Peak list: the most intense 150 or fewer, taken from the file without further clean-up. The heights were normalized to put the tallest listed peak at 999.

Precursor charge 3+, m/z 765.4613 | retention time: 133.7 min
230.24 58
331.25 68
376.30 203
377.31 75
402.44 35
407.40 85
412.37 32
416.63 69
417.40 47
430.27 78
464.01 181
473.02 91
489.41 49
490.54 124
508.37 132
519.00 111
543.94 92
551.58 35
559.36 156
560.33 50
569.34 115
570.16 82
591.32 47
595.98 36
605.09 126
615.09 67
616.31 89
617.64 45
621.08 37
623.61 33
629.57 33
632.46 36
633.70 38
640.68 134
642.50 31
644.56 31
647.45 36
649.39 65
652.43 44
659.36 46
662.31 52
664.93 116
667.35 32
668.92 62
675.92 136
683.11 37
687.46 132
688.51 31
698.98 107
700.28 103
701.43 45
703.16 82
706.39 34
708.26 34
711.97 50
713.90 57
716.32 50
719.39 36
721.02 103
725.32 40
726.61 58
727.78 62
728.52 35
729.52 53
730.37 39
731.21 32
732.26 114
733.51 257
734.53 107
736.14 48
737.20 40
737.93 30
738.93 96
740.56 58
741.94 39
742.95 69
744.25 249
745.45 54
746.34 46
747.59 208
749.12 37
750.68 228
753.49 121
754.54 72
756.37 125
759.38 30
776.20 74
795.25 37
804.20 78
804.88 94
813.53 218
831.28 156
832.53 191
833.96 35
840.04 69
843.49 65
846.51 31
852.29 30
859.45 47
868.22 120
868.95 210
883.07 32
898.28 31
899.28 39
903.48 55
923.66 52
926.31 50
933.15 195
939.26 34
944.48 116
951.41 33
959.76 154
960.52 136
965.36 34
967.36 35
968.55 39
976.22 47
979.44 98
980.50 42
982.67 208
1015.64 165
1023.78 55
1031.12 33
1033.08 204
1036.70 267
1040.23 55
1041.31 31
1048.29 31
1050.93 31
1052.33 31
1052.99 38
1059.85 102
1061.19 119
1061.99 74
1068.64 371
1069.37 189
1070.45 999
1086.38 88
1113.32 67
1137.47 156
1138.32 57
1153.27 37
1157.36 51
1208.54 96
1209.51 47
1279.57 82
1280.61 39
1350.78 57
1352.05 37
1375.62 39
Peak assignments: 331.25 is b1, 376.30 is y1, 377.31 is y1 13C, 430.27 is b2, 473.02 is b8++, 490.54 is y4++, 508.37 is b9++, 519.00 is y5++, 543.94 is b10++, 559.36 is b3, 560.33 is b3 13C, 569.34 is y6++, 605.09 is y7++, 616.31 is b4, 640.68 is y8++, 675.92 is y9++, 687.46 is b5, 688.51 is b5 13C, 732.26 is b14++ or y10++, 733.51 is y2, 734.53 is y2 13C, 744.25 is b6, 745.45 is b6 13C, 804.88 is y12++, 831.28 is b7 or y13-H2O++, 832.53 is y3, 868.95 is y14++, 933.15 is y15++, 944.48 is b8, 979.44 is y4, 980.50 is y4 13C, 982.67 is y16++, 1015.64 is b9, 1036.70 is y5, 1068.64 is b10-H2O, 1086.38 is b10, 1137.47 is y6, 1138.32 is y6 13C, 1208.54 is y7, 1209.51 is y7 13C, 1350.78 is y9
Match: (tmt)-TVEGAGSIAAATGFVK(tmt)K(tmt)
P(correct): 99%
PTMs: a TMT 6/10/11-plex tag on the N-terminus, a TMT 6/10/11-plex tag on K16 and a TMT 6/10/11-plex tag on K17
Chemical formula: C95[13C]12H179N22[15N]3O29
Precursor error: +0.3 ppm
Matched intensity: 41%
Backbone bonds with an ion: 15 of 16
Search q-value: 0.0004
Source protein: Alpha-synuclein (SNCA, P37840)
Protein positions: 81-97
Observed mass: 2293.362 Da

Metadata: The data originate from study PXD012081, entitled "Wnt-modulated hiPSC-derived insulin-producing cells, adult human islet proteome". This one is from Homo sapiens. Sample conditions: run type: fraction series; material: hiPSC-derived pancreatic endocrine cells and adult pancreatic islets (mixed in TMT pool); extract: basic pH reversed-phase peptide fraction. Proteolysis was carried out with trypsin. MS2 spectra: CID, acquired on Orbitrap Fusion. Fragment m/z values are accurate only to about 0.5.